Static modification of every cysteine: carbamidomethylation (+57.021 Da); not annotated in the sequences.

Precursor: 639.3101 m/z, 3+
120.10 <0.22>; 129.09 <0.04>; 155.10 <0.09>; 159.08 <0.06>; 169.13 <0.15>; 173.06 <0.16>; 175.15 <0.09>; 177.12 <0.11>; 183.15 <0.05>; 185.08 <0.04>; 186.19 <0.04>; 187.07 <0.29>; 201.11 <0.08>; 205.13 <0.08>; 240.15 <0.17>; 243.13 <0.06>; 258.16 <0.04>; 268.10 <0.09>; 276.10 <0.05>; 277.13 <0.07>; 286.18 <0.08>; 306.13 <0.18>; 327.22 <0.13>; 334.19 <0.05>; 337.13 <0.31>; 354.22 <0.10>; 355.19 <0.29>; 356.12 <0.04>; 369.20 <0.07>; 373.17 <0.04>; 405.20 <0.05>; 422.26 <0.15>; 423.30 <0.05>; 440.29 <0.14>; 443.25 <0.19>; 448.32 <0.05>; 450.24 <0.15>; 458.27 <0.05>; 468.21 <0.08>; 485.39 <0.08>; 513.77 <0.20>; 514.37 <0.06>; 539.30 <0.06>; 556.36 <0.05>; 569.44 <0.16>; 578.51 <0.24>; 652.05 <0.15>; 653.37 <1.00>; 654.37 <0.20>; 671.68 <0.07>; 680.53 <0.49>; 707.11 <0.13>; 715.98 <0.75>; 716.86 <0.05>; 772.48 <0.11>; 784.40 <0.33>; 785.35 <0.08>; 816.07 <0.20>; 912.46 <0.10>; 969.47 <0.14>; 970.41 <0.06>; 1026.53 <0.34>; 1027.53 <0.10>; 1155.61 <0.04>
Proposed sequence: EGVSIAGFEGGQMPLHMR
ID confidence: 99%
PTMs: none; Calculated mass: 1914.9080 Da; Bond coverage: 16 of 17; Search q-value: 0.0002; Protein match: Large ribosomal subunit protein uL15 (rplO, A0A147J9D6); Precursor neutral mass: 1914.908 Da
What each peak is: imm(F) = 120.10, a2 = 159.08, b2-H2O = 169.13, y1 = 175.15, b2 = 187.07, a3 = 258.16, b3-H2O = 268.10, b3 = 286.18, y2 = 306.13, y5 2+ = 327.22, b4-H2O = 355.19, b4-H2O isotope = 356.12, b4 = 373.17, y3 = 443.25, a5 = 458.27, b5-H2O = 468.21, y8 2+ = 485.39, y9 2+ = 513.77, y4 = 556.36, y10-H2O 2+ = 569.44, y10 2+ = 578.51, y11 2+ = 652.05, y5 = 653.37, y5 isotope = 654.37, y12 2+ = 680.53, y13 2+ = 715.98, y14 2+ = 772.48, y6 = 784.40, y6 isotope = 785.35, y15 2+ = 816.07, y7 = 912.46, y8 = 969.47, y8 isotope = 970.41, y9 = 1026.53, y9 isotope = 1027.53, y10 = 1155.61

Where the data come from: Organisms in this study: Rhizobium sp. Leaf68 and Sphingomonas sp. Leaf257. The enzyme used for digestion was trypsin. Measured on Orbitrap Fusion (HCD). MS2 resolution: low (0.5 m/z tolerance).